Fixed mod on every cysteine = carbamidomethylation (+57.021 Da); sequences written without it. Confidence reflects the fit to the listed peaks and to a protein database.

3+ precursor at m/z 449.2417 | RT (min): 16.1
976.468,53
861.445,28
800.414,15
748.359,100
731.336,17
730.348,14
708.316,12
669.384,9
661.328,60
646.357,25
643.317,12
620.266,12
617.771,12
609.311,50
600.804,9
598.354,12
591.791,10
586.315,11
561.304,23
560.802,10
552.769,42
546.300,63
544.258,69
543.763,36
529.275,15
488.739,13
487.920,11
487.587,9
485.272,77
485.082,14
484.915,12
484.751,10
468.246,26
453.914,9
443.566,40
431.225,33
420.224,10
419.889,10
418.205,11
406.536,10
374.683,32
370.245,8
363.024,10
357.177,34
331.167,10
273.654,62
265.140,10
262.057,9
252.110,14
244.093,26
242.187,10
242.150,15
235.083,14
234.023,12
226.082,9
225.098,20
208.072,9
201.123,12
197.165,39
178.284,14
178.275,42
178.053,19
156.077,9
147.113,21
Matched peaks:
  147.113 y1
  201.123 LS internal
  242.150 IQ internal
  242.187 b2
  244.093 QD internal
  265.140 y4-NH3 2+
  273.654 y4 2+
  331.167 y5 2+
  357.177 IQD internal
  370.245 b3
  374.683 y6 2+
  431.225 y7 2+
  443.566 precursor-NH3 3+
  468.246 b4-NH3
  485.272 b4
  488.739 y8 2+
  529.275 y4-NH3
  543.763 y9-H2O 2+
  544.258 y9-NH3 2+
  546.300 y4
  552.769 y9 2+
  591.791 b10-NH3 2+
  598.354 b5
  609.311 y10 2+
  643.317 y5-H2O
  661.328 y5
  730.348 y6-H2O
  731.336 y6-NH3
  748.359 y6
  800.414 b7
  861.445 y7
  976.468 y8
Possible sequences:
#1 KIQDLSDNREK (secure, 99%)
Chemical formula: C55H96N18O21; Protein match: Kinetochore protein Nuf2 (NUF2, Q9BZD4); Species: Homo sapiens; Residues whose order the peaks leave open: N8-E10

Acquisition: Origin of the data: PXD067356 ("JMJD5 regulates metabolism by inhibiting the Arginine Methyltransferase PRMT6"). The study's record names Homo sapiens and Mus musculus. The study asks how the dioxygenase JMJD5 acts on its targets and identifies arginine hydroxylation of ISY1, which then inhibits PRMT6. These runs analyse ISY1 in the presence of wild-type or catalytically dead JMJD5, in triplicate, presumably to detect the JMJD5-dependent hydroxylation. Enzyme used for proteolysis: trypsin. Instrument: Orbitrap Fusion Lumos; fragmentation: HCD.